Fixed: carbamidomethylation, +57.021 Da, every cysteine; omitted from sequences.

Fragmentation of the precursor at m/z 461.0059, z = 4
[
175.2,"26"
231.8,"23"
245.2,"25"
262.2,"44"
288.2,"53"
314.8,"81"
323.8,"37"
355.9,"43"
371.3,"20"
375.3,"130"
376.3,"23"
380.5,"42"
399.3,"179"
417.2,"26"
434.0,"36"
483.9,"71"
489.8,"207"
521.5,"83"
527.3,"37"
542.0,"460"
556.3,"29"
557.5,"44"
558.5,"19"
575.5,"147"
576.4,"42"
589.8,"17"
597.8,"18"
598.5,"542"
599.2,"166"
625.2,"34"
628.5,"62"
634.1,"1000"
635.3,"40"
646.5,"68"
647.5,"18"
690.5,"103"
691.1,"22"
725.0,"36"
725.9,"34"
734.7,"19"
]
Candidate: RRPLNNN[Deamidated]SEIALSLSR - 0.60 / RRPLNN[Deamidated]NSEIALSLSR - 0.20 / RRPLN[Deamidated]NNSEIALSLSR - 0.20
Same sequence; the site is what is uncertain.
Protein match: Serine/threonine-protein kinase Chk2 (CHEK2, O96017)
Location: 180-195
Taxon: Homo sapiens
Observed mass: 1839.994 Da
Peak identities (first sequence): 175.2 [y1] | 262.2 [y2] | 375.3 [y3] | 231.8 [y4^2] | 575.5 [y5] | 646.5 [y6] | 323.8 [y6^2] | 434.0 [b7^2] | 542.0 [b9^2] | 598.5 [b10^2] | 399.3 [b10^3] | 634.1 [b11^2] | 690.5 [b12^2] | 489.8 [b13^3] | 245.2 [y2-NH3] | 557.5 [y5-H2O] | 628.5 [y6-H2O] | 521.5 [b14-H2O^3] | 558.5 [y5-H2O iso1] | 576.4 [y5 iso1] | 647.5 [y6 iso1]

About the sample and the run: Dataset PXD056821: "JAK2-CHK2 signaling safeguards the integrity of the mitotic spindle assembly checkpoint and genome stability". In terms of species, the sample is from Homo sapiens. The study looks for mitosis-specific phosphorylation sites on checkpoint kinase CHK2. Ectopically expressed myc-CHK2 was immunoprecipitated from HEK293T cells with or without overnight nocodazole mitotic arrest and analysed by LC-MS/MS for phosphosites. Runs cover two CHK2 constructs (CHK2 and a 'KD' variant), each with and without nocodazole. Sample conditions: strain: HEK293T; material: anti-myc immunoprecipitate from cell lysate; treatment: nocodazole; medium: DMEM with 10% fetal bovine serum; extract: anti-myc immunoprecipitation. The data come from LTQ Orbitrap Elite. Low-resolution MS/MS; allow 0.5 m/z on fragment masses.